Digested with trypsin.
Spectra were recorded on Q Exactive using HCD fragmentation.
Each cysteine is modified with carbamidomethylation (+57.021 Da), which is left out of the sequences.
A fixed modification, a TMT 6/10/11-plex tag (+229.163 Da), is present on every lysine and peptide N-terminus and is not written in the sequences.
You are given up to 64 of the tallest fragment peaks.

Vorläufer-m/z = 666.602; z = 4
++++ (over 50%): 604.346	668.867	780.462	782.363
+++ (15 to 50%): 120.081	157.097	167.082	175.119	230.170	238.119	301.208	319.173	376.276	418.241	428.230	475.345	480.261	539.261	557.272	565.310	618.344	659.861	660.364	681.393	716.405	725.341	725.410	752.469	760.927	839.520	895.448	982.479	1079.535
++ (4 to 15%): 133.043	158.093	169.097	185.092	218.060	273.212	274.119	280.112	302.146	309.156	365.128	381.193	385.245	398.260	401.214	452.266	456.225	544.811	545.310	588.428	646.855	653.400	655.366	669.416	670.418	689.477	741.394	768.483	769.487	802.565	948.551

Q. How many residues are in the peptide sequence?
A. The peptide has 23 residues.

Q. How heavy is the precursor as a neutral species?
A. First m/z − 1.00728, then × 4: 2662.379 Da.

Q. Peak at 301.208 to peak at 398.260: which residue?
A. For a gap of 97.052, the match is proline (P), with residue mass 97.053.

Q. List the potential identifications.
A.
* APPWVPAM(ox)GFTLAPSLGCFVGSR 90%

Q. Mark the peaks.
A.
120.081,imm(F)
133.043,imm(C(cam))
157.097,int VG
158.093,y1-NH3
167.082,int PS-H2O
169.097,int PA
175.119,y1
185.092,int PS
218.060,int GC
230.170,intact tag
273.212,a1
301.208,b1
302.146,y3-NH3
319.173,y3
365.128,int GCF
381.193,int PPW
398.260,b2
401.214,y4-NH3
418.241,y4
480.261,int PPWV
565.310,y5
653.400,a4
681.393,b4
725.341,y6
752.469,a5
780.462,b5
782.363,y7
895.448,y8
948.551,b7
982.479,y9
1079.535,y10
Probably co-isolated: GPATLVAPASVITIVK, charge 3, m/z 665.76; its peaks: y1 376.276, y2 475.345, y3 588.428, b5 669.416, y4 689.477, b6 768.483, y5 802.565, b7 839.520